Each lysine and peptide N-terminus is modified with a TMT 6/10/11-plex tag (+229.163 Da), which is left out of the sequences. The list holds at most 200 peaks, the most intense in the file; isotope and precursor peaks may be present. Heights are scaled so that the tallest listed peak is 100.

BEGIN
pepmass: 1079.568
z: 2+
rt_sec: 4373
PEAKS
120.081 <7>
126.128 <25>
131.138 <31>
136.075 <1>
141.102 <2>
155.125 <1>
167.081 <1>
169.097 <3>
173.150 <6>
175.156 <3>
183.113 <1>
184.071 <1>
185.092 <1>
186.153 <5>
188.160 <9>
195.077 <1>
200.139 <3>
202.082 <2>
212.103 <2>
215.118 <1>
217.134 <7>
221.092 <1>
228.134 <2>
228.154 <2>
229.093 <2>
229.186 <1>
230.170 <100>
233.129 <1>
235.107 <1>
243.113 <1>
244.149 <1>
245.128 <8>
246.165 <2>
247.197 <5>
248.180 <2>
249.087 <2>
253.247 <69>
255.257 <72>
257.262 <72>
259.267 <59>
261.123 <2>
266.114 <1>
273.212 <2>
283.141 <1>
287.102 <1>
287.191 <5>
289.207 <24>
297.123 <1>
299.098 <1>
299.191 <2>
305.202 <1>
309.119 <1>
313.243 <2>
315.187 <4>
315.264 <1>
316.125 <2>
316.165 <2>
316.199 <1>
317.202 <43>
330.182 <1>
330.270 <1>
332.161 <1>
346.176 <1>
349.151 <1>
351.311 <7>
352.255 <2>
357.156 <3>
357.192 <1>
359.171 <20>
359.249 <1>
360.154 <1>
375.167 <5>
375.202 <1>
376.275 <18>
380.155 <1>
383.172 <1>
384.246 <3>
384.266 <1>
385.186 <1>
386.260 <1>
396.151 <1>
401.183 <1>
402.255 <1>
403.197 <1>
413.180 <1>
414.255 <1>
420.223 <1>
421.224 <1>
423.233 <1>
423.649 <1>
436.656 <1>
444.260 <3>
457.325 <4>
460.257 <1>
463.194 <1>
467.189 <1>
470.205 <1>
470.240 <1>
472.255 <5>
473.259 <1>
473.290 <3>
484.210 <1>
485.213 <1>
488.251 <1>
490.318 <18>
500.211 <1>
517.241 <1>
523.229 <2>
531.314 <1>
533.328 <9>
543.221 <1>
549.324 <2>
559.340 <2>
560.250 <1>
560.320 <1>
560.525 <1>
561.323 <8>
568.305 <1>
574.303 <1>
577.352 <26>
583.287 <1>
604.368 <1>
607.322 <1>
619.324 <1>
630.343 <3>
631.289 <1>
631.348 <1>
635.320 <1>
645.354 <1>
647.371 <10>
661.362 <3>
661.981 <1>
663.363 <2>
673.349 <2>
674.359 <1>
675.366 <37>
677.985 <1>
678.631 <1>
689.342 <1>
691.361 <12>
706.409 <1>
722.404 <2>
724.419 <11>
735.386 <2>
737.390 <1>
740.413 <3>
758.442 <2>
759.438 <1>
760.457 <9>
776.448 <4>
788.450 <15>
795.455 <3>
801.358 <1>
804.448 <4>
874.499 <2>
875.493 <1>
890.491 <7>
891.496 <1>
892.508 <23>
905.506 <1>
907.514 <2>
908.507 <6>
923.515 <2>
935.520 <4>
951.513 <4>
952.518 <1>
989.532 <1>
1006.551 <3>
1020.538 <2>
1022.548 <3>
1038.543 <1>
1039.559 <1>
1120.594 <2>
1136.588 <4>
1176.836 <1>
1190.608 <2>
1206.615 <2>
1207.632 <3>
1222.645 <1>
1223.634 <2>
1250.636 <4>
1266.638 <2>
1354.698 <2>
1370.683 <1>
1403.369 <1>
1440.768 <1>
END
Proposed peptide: no peptide assigned

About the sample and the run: Sample source (organism): Lathyrus oleraceus subsp. oleraceus. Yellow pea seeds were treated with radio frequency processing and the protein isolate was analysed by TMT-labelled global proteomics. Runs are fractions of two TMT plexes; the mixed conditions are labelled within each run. Sample details: material: seed protein isolate. Proteolysis was carried out with trypsin. Instrument = Q Exactive.